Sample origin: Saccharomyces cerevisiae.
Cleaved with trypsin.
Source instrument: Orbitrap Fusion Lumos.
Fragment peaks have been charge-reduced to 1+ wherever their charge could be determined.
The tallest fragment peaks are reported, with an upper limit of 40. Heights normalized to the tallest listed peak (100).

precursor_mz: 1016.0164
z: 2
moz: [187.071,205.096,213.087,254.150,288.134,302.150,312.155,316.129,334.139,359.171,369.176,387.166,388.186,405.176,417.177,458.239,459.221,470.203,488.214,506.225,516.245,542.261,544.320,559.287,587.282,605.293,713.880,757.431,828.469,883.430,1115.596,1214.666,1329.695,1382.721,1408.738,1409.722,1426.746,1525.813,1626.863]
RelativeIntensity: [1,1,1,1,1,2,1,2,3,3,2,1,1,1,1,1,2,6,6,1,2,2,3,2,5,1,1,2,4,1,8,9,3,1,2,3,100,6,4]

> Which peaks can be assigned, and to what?
187.071 -> b2 | 205.096 -> int GF | 213.087 -> int PD | 288.134 -> int TW | 312.155 -> int VPD | 316.129 -> b3-H2O | 334.139 -> b3 | 359.171 -> int TWA | 387.166 -> b4-H2O | 405.176 -> b4 | 458.239 -> int VTWA | 488.214 -> b5-H2O | 506.225 -> b5 | 544.320 -> y5 | 587.282 -> b6-H2O | 605.293 -> b6 | 713.880 -> y13^2 | 757.431 -> y7 | 828.469 -> y8 | 1115.596 -> y10 | 1214.666 -> y11 | 1329.695 -> y12 | 1408.738 -> y13-H2O | 1409.722 -> y13-NH3 | 1426.746 -> y13 | 1525.813 -> y14 | 1626.863 -> y15

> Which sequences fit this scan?
EGFATVPDVTWANVGALQR, high, 99%

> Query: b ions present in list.
b2, b3, b4, b5 and b6.

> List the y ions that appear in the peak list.
y5, y7, y8, y10, y11, y12, y13, y14 and y15.

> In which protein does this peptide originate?
Ribosome biogenesis ATPase RIX7 (RIX7, Q07844), residues 522 to 540.

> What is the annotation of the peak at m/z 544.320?
m/z: 544.320 | Ion: y5 | Description: the last 5 residues (GALQR), charge 1+